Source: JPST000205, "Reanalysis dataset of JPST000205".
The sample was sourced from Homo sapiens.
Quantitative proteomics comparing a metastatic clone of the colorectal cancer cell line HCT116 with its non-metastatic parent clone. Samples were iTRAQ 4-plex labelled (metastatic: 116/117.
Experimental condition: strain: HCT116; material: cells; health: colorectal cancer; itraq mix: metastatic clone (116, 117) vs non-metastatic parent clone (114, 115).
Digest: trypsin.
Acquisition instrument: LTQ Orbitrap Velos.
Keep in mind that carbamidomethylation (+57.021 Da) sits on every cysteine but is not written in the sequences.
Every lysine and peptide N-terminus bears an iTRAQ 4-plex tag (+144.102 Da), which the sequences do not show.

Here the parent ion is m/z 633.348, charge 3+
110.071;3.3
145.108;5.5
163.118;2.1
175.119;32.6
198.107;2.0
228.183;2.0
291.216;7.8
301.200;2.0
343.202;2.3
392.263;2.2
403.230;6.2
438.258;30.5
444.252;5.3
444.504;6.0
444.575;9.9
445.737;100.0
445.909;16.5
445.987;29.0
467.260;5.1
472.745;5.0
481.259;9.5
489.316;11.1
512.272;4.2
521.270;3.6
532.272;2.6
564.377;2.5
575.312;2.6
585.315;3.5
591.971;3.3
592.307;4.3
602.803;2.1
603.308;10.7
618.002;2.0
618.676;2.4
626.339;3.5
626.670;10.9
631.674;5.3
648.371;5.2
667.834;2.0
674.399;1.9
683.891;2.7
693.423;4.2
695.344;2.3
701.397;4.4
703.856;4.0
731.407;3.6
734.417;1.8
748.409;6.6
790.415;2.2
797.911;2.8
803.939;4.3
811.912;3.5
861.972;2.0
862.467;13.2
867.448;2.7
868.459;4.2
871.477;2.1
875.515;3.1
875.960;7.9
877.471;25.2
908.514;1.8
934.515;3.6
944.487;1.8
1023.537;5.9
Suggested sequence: FKETNDKAELDR [near certain]
Mods: only the fixed ones | Elemental formula: C74[13C]9H136N21[15N]3O26 | Calculated mass: 1897.0271 Da | Explained intensity: 30% | Backbone bonds with an ion: 9 of 11 | Protein match: Protein Red (IK, Q13123) | Observed mass: 1897.022 Da
Ion assignments: 175.119: y1, 403.230: y3, 532.272: y4, 603.308: y5, 875.515: y6, 438.258: y6++, 667.834: y10++, 803.939: y11++, 564.377: b2, 693.423: b3, 908.514: b5, 1023.537: b6, 512.272: b6++, 648.371: b7++, 683.891: b8++, 748.409: b9++, 862.467: b11++, 145.108: tag ion